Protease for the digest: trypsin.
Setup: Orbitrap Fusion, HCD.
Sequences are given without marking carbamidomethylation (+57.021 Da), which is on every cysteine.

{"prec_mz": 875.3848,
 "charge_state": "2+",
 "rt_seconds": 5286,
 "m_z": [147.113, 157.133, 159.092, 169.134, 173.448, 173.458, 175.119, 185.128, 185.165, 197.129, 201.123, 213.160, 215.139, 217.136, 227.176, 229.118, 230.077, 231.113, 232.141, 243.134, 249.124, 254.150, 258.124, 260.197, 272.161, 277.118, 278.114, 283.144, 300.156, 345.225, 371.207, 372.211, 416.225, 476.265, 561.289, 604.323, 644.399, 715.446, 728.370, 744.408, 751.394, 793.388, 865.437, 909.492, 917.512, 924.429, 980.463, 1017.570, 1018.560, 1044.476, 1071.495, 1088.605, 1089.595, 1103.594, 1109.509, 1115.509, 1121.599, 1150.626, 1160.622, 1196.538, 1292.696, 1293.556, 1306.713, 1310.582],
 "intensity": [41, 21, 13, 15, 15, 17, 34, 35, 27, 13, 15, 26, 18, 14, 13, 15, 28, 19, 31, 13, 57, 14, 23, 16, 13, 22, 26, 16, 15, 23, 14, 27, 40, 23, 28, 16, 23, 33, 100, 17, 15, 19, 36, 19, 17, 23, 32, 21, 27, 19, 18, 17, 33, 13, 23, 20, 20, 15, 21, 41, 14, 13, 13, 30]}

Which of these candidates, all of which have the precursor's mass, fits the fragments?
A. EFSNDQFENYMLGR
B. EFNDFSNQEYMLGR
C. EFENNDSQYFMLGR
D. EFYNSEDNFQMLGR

The answer is D, EFYNSEDNFQMLGR. Matched b and y ions by option: 5 for A, 5 for B, 5 for C and 12 for D.

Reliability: 99%
Marked peaks:
175.119: y1
232.141: y2
345.225: y3
476.265: y4
604.323: y5
751.394: y6
865.437: y7
980.463: y8
1109.509: y9
1196.538: y10
1310.582: y11
277.118: b2
1293.556: y11-NH3
249.124: a2